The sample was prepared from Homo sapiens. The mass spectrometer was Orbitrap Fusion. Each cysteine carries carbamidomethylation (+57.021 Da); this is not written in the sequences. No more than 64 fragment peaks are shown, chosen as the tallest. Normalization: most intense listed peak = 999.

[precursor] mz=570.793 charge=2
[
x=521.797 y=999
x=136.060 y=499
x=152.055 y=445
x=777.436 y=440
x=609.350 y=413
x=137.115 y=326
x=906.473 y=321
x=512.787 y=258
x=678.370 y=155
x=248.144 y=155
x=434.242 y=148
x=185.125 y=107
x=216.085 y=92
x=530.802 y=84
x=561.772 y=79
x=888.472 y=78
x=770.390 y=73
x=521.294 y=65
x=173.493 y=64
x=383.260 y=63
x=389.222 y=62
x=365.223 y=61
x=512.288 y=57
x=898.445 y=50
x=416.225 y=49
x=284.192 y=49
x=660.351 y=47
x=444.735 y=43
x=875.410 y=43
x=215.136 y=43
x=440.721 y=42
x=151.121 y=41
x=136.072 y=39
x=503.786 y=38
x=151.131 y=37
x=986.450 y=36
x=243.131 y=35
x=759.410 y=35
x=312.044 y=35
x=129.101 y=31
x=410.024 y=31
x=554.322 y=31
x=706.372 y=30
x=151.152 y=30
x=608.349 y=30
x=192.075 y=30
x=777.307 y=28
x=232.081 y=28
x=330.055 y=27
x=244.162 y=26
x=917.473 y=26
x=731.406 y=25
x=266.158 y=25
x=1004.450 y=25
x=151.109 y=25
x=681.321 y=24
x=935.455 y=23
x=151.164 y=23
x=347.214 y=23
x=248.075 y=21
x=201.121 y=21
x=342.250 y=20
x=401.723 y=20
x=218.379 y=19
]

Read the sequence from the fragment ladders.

The precursor is at m/z 570.793, its charge is 2+, and its neutral mass is 1139.571 Da.

y series (read from the C-terminus; start 19.018, water plus a proton):
y1 185.125: +166.107 = R(+10.01)
y2 284.192: +99.067 = V
y3 383.260: +99.068 = V
y5 609.350: +226.090 = a gap consistent with E + P
y(n) 875.410: +266.060 = a stretch that the mass alone does not identify
y(n) 1004.450: +129.040 = E
From the last y ion up to MH+: 136.13 = K(+8.01)

b ladder from the N-terminus, baseline proton = 1.007:
b2 266.158: +265.151 = a gap consistent with H + K
b3 365.223: +99.065 = V

b 365.223 plus y 609.350 differs from the neutral mass plus two protons by 167.01 = S(+79.97)

These singly charged ions give only part of the sequence: K[+8.0142]EVS[+79.9663](226.090 Da)VVR[+10.0083].

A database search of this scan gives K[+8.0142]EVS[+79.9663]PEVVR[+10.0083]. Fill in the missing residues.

PE weighs 226.095, for the gap of 226.090.
Calculated mass 1139.571 Da; observed 1139.571 Da.

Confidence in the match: high, 99%
Interpreted peaks: 185.125 y1; 248.144 b2-18; 266.158 b2; 284.192 y2; 347.214 b3-18; 365.223 b3; 383.260 y3; 389.222 y7-98^2; 434.242 b4-98; 521.797 parent-98^2; 561.772 parent-18^2; 609.350 y5; 678.370 y6-98; 759.410 b7-98; 777.436 y7-98; 875.410 y7; 906.473 y8-98; 986.450 y8-18; 1004.450 y8